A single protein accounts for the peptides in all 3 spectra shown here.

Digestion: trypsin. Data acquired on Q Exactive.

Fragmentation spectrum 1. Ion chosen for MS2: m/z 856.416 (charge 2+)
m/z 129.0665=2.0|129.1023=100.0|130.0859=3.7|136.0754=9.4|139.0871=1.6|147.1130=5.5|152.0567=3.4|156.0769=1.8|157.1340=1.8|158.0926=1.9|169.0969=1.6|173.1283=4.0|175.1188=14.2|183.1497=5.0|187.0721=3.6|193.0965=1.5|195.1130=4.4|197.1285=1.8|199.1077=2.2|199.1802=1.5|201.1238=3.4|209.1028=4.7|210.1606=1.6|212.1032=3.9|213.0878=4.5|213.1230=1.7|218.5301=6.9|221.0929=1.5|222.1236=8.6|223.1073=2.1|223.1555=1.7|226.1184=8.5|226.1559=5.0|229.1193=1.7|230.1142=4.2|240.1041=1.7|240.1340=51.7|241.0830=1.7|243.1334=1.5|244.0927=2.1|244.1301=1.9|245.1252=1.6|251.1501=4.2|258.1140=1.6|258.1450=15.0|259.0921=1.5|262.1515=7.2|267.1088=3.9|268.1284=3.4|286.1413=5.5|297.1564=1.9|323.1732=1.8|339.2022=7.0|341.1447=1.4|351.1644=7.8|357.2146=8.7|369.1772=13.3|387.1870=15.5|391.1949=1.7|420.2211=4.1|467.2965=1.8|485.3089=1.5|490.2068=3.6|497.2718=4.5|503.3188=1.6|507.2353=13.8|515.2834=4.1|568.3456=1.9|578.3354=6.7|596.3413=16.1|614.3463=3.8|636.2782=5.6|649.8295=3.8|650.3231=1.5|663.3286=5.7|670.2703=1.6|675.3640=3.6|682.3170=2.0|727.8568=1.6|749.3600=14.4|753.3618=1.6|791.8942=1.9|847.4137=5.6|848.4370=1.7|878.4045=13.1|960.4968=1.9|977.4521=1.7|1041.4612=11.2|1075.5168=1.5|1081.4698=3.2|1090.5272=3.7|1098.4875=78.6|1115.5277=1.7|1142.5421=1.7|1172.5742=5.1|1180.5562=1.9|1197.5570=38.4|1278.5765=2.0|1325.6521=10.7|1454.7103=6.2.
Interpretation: EKEKVGYELENMSR, probability 99%
Labelled peaks:
mz,ion
136.0754,Imm-Y
158.0926,y1-NH3+
175.1188,y1+
193.0965,int. GY-CO
221.0929,int. GY
240.1340,b2-H2O+
243.1334,int. EL
244.0927,int. EN
245.1252,y2-NH3+
258.1450,b2+
262.1515,y2+
339.2022,int. EKV-H2O
357.2146,int. EKV
369.1772,b3-H2O+
387.1870,b3+
485.3089,int. KEKV
490.2068,y4-NH3+
497.2718,b4-H2O+
507.2353,y4+
515.2834,b4+
596.3413,b5-H2O+
614.3463,b5+
636.2782,y5+
663.3286,y11++
727.8568,y12++
749.3600,y6+
791.8942,y13++
847.4137,parent-H2O++
878.4045,y7+
1041.4612,y8+
1081.4698,y9-NH3+
1098.4875,y9+
1197.5570,y10+
1325.6521,y11+

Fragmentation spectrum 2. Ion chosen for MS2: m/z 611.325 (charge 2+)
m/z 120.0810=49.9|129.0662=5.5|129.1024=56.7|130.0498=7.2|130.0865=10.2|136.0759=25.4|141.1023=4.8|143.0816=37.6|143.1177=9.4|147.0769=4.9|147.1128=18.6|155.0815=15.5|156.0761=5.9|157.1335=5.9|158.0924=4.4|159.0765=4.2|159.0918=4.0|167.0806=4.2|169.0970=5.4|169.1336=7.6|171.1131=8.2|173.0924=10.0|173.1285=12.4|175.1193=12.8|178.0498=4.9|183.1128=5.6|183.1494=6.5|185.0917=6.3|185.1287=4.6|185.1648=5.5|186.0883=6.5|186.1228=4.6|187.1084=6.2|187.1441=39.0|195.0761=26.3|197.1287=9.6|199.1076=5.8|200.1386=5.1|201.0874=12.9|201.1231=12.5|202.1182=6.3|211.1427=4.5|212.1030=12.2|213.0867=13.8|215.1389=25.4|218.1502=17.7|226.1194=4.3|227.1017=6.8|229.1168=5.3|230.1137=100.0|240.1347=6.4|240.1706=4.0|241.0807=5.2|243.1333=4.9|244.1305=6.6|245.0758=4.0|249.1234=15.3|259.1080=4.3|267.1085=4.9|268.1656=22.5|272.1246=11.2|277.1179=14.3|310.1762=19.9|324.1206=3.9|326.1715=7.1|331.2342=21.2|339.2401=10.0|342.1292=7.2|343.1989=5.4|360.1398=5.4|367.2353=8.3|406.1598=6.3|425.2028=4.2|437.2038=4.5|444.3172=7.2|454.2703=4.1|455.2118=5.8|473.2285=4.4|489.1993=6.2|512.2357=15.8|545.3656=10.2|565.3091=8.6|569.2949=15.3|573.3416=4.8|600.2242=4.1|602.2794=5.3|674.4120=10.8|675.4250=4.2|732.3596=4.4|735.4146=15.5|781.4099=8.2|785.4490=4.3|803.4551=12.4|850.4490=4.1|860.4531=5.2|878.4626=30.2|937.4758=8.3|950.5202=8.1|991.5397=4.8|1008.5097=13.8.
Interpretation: AAEFEETILAK, probability 90%
Labelled peaks:
mz,ion
120.0810,Imm-F
129.1024,y1-H2O+
130.0865,y1-NH3+
143.0816,b2+
147.1128,y1+
200.1386,y2-H2O+
201.1231,y2-NH3+
218.1502,y2+
244.1305,a3+
272.1246,b3+
331.2342,y3+
342.1292,int. EET-H2O
360.1398,int. EET
406.1598,int. EFE
444.3172,y4+
545.3656,y5+
674.4120,y6+
803.4551,y7+
950.5202,y8+
Likely also present: TLASDGIGGLYR, 2+, precursor 611.83. Ions: y1+ 175.1193, b2+ 215.1389, y5+ 565.3091, y7+ 735.4146, y9+ 937.4758, y10+ 1008.5097

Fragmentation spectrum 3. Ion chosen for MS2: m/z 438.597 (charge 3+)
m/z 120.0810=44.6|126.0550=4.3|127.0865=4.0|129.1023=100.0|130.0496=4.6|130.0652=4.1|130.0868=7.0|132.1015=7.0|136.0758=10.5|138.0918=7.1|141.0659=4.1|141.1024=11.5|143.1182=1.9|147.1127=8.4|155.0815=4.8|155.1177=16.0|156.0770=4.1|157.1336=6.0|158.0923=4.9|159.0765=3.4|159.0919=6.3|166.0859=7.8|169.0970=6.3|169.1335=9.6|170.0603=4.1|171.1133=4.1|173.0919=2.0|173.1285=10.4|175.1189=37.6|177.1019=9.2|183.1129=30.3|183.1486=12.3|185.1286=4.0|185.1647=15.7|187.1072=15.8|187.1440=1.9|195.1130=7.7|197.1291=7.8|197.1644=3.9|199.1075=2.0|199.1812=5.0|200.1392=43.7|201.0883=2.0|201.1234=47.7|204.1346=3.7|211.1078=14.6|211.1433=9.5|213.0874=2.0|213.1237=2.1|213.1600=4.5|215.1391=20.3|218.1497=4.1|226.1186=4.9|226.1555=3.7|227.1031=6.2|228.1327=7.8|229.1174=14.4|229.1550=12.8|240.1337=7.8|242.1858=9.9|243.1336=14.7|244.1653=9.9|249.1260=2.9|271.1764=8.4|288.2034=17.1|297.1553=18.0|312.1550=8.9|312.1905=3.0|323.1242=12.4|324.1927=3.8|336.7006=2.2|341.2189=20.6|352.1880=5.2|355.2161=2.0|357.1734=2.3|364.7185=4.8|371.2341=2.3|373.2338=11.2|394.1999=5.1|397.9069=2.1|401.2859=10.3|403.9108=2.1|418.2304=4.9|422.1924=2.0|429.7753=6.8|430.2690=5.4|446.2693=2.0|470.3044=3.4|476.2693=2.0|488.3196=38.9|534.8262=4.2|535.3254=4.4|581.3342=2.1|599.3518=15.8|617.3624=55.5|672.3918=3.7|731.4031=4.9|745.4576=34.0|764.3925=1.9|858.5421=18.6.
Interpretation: NLEVLKESIIR, probability 99%
Labelled peaks:
mz,ion
158.0923,y1-NH3+
175.1189,y1+
200.1392,a2+
211.1078,b2-NH3+
228.1327,b2+
271.1764,y2-NH3+
288.2034,y2+
357.1734,b3+
364.7185,y6-NH3++
373.2338,y6++
401.2859,y3+
429.7753,y7++
470.3044,y4-H2O+
488.3196,y4+
534.8262,y9-H2O++
535.3254,y9-H2O++ isotope
599.3518,y5-H2O+
617.3624,y5+
745.4576,y6+
858.5421,y7+

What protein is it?
26S proteasome regulatory subunit RPN2 (AA0117_g11112, A0A177E5A1, Alternaria alternata).

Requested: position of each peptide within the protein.
AAEFEETILAK (95-105), NLEVLKESIIR (236-246), EKEKVGYELENMSR (986-999).

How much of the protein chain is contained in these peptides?
Of 1106 residues, they cover 36 (3%).